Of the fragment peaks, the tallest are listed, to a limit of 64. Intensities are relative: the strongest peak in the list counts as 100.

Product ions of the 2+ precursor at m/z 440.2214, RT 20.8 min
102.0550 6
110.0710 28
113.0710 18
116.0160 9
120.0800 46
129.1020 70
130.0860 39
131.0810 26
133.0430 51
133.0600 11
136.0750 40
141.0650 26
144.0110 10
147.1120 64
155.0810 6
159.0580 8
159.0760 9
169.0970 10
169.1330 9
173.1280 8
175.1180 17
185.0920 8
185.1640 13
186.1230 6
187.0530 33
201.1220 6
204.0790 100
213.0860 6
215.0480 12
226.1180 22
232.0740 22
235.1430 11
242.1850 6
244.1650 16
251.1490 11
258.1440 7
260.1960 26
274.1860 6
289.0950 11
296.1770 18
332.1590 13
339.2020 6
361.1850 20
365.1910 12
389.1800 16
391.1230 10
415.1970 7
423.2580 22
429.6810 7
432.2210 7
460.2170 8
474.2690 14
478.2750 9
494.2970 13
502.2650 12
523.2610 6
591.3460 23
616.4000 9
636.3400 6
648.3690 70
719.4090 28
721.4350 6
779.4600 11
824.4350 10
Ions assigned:
ion	m/z
y_1	147.1120
y_2	260.1960
y_3	423.2580
y_4	494.2970
y_5	591.3460
y_5^2	296.1770
y_6	648.3690
y_7	719.4090
b_2	232.0740
b_3	289.0950
y_1-H2O	129.1020
y_1-NH3	130.0860
y_2-H2O	242.1850
a_1	133.0430
a_2	204.0790
int(GP)	155.0810
int(PA)	169.0970
int(AGP)	226.1180
int(PAY)	332.1590
int(GPAY)	389.1800
immonium Y	136.0750
Leading candidate: C[+57.0215]AGPAYLK (confidence 99%)
Modifications: carbamidomethylation on C1
Molecular formula: C39H62N10O11S
Calculated monoisotopic mass: 878.4320 Da
Matched intensity: 56%
Protein: Carboxypeptidase N subunit 2 (CPN2, P22792)
Protein positions: 424-431
Protein's organism: Homo sapiens
Observed mass: 878.428 Da
Specificity: one end was not made by the enzyme
Order not shown by the fragments: none

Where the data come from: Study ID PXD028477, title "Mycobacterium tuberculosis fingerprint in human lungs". Species listed for the study: Homo sapiens and Mycobacterium tuberculosis H37Rv. Experimental condition: material: exhaled breath condensate; extract: total protein, trypsin digest. Digestion was done with trypsin. Tandem mass spectra were obtained on Q Exactive HF-X.